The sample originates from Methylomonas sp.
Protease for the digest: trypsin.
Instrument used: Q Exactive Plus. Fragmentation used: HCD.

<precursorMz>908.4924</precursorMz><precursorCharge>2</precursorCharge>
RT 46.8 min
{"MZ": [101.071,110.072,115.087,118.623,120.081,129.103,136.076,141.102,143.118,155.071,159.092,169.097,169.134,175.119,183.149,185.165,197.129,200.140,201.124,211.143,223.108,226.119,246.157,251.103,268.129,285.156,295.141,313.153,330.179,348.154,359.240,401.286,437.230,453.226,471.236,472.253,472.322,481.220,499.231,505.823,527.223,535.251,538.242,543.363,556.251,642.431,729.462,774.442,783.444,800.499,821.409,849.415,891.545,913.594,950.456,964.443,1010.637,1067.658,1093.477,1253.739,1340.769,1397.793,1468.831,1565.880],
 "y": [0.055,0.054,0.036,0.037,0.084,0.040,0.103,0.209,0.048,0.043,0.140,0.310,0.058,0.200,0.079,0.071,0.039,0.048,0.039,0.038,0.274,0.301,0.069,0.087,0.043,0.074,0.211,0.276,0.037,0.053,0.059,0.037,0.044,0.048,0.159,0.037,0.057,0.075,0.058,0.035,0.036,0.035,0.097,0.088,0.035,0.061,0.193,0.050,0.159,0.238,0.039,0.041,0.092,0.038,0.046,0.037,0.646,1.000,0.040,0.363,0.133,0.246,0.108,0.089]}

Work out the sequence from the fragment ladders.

At charge 2+, a precursor m/z of 908.4924 gives a neutral mass of 1814.970 Da.

Reading from the C-terminal end, the y series starts at water plus a proton (19.018):
y1 175.119: +156.101 = R
y2 246.157: +71.038 = A
y3 359.240: +113.083 = L/I
y4 472.322: +113.082 = L/I
y5 543.363: +71.041 = A
y6 642.431: +99.068 = V
y7 729.462: +87.031 = S
y8 800.499: +71.037 = A
y10 1010.637: +210.138 = a gap that may be L/I + P (this step gives no order)
y11 1067.658: +57.021 = G
y12 1253.739: +186.081 = W
y13 1340.769: +87.030 = S
y14 1397.793: +57.024 = G
y15 1468.831: +71.038 = A
y16 1565.880: +97.049 = P
Last y ion to MH+: 250.10 = a gap that may be S + Y (this step gives no order)

b series, reading in from the N-terminus, initial value a proton (1.007):
b2 251.103: +250.096 = a gap that may be S + Y (this step gives no order)
b3 348.154: +97.051 = P

These steps get as far as [250.096]PAGSWG[210.138]ASVALLAR, leaving the gaps open. L stands for leucine or isoleucine, which have the same mass.

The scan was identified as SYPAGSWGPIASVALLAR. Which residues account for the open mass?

Gap 250.096 -> SY (250.095)
Gap 210.138 -> PI (210.137)
Whole peptide: calculated 1814.968 Da, measured 1814.970.

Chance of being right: 99%
Ion assignments: 136.076 is immonium Y; 141.102 is internal-PA-CO; 159.092 is immonium W; 169.097 is internal-PA; 175.119 is y1; 183.149 is internal-PI-CO; 211.143 is internal-PI; 223.108 is a2; 226.119 is internal-PAG; 246.157 is y2; 251.103 is b2; 313.153 is internal-PAGS; 348.154 is b3; 359.240 is y3; 472.322 is y4; 499.231 is internal-PAGSW; 505.823 is y10++; 543.363 is y5; 556.251 is internal-PAGSWG; 642.431 is y6; 729.462 is y7; 774.442 is y16-H2O++; 783.444 is y16++; 800.499 is y8; 1010.637 is y10; 1067.658 is y11; 1253.739 is y12; 1340.769 is y13; 1397.793 is y14; 1468.831 is y15; 1565.880 is y16